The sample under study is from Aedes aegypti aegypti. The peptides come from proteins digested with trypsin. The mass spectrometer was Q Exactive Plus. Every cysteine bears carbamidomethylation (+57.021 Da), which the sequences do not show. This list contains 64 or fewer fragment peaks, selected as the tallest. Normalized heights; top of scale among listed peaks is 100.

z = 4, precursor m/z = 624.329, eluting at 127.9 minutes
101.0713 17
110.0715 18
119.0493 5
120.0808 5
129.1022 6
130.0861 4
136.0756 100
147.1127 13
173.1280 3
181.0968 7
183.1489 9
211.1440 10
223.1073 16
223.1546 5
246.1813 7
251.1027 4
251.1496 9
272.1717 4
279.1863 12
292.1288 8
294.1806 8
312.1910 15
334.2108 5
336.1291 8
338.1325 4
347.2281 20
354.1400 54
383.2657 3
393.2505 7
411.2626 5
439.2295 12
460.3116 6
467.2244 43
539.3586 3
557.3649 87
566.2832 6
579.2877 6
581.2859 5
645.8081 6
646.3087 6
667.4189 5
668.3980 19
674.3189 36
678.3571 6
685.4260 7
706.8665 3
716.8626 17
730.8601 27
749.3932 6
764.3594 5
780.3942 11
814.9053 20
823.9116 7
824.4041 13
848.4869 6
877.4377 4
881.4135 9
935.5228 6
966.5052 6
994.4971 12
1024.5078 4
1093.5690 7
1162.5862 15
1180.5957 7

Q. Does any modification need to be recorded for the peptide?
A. No modification to report.

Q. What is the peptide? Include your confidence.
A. SEHLPEAIFHEGIVSYQPITVK
ID confidence: 99%

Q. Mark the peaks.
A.
101.0713	Imm-Q
110.0715	Imm-H
120.0808	Imm-F
129.1022	y1-H2O
130.0861	y1-NH3
136.0756	Imm-Y
147.1127	y1
183.1489	internal LP-CO
211.1440	internal LP
223.1073	internal SY-CO
223.1546	internal HL-CO
246.1813	y2
251.1027	internal SY
251.1496	internal HL
279.1863	y5++
292.1288	internal YQ
294.1806	internal PIT-H2O
312.1910	internal PIT
334.2108	y6-H2O++
336.1291	b3-H2O
347.2281	y3
354.1400	b3
411.2626	internal PITV
439.2295	a4
460.3116	y4
467.2244	b4
539.3586	y5-H2O
557.3649	y5
581.2859	b10++
645.8081	b11++
646.3087	b11++ 13C
667.4189	y6-H2O
668.3980	y6-NH3
674.3189	b12++
685.4260	y6
730.8601	b13++
764.3594	b7
780.3942	b14++
814.9053	b15-H2O++
823.9116	b15++
848.4869	y7
877.4377	b8
935.5228	y8
1024.5078	b9